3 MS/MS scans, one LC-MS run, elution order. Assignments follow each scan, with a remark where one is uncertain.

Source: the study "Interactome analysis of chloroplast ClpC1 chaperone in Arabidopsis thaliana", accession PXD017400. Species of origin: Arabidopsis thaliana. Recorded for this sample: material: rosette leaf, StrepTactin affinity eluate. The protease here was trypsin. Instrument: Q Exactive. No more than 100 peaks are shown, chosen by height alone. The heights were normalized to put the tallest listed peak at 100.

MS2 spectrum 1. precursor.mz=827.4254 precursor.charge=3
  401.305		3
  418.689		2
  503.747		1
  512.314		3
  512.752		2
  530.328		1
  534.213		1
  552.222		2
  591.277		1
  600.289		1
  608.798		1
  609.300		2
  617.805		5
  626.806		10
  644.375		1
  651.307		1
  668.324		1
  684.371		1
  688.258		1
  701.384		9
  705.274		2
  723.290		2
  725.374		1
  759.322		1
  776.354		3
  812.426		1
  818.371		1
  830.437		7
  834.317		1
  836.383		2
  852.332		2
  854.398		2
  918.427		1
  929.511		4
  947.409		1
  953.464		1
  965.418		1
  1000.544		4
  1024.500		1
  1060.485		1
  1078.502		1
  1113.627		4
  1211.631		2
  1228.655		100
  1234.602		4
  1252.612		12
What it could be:
1. SSLGLSPPGNNLDELLHGNFDRK (confidence 0.55)
Annotation: b11 (1024.500) | y10-NH3 (1211.631) | y10 (1228.655) | b13-H2O (1234.602) | b13 (1252.612)

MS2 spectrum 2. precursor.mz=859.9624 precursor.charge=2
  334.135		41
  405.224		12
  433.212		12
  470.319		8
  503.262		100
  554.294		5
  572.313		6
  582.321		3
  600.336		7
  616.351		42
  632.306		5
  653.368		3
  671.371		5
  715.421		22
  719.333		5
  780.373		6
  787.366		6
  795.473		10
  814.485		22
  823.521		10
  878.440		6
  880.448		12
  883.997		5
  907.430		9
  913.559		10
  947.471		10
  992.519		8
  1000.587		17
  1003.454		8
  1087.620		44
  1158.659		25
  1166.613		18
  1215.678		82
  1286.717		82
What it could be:
1. FGEVAGASSVVVLPVC[Carbamidomethyl]K (confidence 0.99)
Chemical formula: C77H127N19O23S
Explained intensity: 76%
Annotation: b3 (334.135) | b4 (433.212) | y4 (503.262) | y5 (616.351) | b7 (632.306) | y6 (715.421) | b8 (719.333) | y7 (814.485) | y8 (913.559) | y9 (1000.587) | y10 (1087.620) | y11 (1158.659) | y12 (1215.678) | y13 (1286.717)

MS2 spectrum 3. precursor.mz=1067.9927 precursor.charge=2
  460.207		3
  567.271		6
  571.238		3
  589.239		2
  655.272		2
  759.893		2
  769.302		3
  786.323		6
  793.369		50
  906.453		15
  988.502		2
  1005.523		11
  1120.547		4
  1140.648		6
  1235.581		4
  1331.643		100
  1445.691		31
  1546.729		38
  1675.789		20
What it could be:
1. TSGDVETNPNDVLPEGFMGR (confidence 0.90)
Chemical formula: C89H139N25O34S
Explained intensity: 94%
Protein match: Flavonol 3-O-glucosyltransferase UGT71C4 (UGT71C4, Q9LML6)
Annotation: b5 (460.207) | y5 (567.271) | b6-H2O (571.238) | b8-H2O (786.323) | y7 (793.369) | y8 (906.453) | y9-NH3 (988.502) | y9 (1005.523) | y10 (1120.547) | y12 (1331.643) | y13 (1445.691) | y14 (1546.729) | y15 (1675.789)